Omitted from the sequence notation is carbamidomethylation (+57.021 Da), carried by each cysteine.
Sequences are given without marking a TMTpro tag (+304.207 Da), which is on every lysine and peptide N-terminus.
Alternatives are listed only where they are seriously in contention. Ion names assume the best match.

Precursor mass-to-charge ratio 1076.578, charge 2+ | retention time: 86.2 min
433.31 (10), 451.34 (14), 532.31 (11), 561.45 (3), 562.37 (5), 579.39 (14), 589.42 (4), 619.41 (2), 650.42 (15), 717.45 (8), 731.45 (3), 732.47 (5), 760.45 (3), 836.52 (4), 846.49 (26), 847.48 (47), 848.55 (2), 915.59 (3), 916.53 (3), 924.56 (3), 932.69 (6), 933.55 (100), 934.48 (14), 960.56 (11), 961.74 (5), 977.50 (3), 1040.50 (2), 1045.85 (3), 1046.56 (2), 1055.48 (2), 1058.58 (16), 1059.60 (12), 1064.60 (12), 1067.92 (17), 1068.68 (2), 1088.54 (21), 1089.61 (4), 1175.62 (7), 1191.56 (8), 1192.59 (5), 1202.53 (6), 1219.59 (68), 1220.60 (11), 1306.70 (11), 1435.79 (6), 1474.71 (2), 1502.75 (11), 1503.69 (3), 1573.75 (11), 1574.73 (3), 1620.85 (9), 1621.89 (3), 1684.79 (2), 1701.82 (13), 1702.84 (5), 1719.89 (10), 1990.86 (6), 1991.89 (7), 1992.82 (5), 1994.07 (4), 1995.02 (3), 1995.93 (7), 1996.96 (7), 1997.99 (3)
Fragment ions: 451.34 [y1]; 579.39 [y2]; 650.42 [y3]; 836.52 [y4]; 933.55 [y5]; 1064.60 [y6]; 1306.70 [y8]; 1435.79 [y9]; 1620.85 [y11]; 1719.89 [y12]; 433.31 [b1]; 532.31 [b2]; 589.42 [b3]; 717.45 [b4]; 846.49 [b5]; 960.56 [b6]; 1088.54 [b7]; 1219.59 [b8]; 1502.75 [b10]; 1573.75 [b11]; 1701.82 [b12]; 562.37 [y2-NH3]; 915.59 [y5-H2O]; 916.53 [y5-NH3]; 1046.56 [y6-H2O]; 1175.62 [y7-NH3]; 1202.53 [b8-NH3]; 1684.79 [b12-NH3]; 1191.56 [a8]; 1474.71 [a10]; 1067.92 [precursor-H2O²⁺]; 934.48 [y5 13C]; 961.74 [b6 13C]; 1089.61 [b7 13C]; 1220.60 [b8 13C]; 1503.69 [b10 13C]; 1574.73 [b11 13C]; 1621.89 [y11 13C]
Best hit: QVGQENQMPWAQK, probability 99%
Modifications: only the fixed ones | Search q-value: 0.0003 | Protein match: Maleylacetoacetate isomerase (Gstz1, P57113) | Protein positions: 121-133 | Order not fixed by the main ion series: none

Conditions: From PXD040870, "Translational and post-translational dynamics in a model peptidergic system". Sample organism: Rattus norvegicus. Tissue lysed, trypsin digested, TMTpro 16-plex labelled and pooled; high pH reversed-phase fractionation (20 fractions) or TiO2/FeNTA phosphopeptide enrichment; nano-LC Orbitrap Fusion Lumos, SPS-MS3. Protein cleavage by trypsin. Spectra were acquired by CID fragmentation; the instrument was Orbitrap Fusion Lumos. Fragment tolerance: 0.5 m/z.